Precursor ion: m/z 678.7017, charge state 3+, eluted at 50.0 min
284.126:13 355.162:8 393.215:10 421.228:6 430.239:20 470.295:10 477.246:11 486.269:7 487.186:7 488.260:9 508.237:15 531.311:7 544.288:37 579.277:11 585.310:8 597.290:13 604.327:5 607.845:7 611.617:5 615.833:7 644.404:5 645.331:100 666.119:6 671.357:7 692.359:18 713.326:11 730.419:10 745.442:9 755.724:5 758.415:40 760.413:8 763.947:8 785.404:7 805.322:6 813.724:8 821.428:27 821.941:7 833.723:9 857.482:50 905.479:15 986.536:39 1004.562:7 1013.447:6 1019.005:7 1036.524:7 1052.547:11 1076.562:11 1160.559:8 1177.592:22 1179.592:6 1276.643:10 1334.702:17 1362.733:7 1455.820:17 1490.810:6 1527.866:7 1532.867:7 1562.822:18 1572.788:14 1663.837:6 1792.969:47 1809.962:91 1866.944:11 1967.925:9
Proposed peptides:
  (pyro)-QLPADAIEKVEVITNPSAR [99%]
Modified residues: cyclisation to pyroglutamate on the N-terminus | Formula: C89H148N24O30 | Calculated mass: 2033.0793 Da | Precursor error: +1.9 ppm | Explained intensity: 63% | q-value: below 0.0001 | Taxon: Flavobacterium johnsoniae | Order not fixed by the main ion series: Q1-L2, P3-A4, E8-V10, P16-R19
Assigned peaks:
mz,ion
430.239,y4
544.288,y5
645.331,y6
758.415,y7
857.482,y8
986.536,y9
1455.820,y13
821.428,y15++
1809.962,y17
905.479,y17++
393.215,b4
508.237,b5
579.277,b6
692.359,b7
1177.592,b11
1490.810,b14
1792.969,y17-NH3
284.126,internal-PAD
355.162,internal-PADA
470.295,internal-IEKV
597.290,internal-PADAIE

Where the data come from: The biological source of the sample is Flavobacterium johnsoniae. Membranes pelleted by ultracentrifugation, inner membrane solubilized with N-lauroylsarcosine; FASP trypsin digestion; nanoElute2 60 min gradient, C18 25 cm column; timsTOF Pro PASEF; PEAKS label-free quantification. Cleavage enzyme: trypsin. Spectrometer: timsTOF Pro.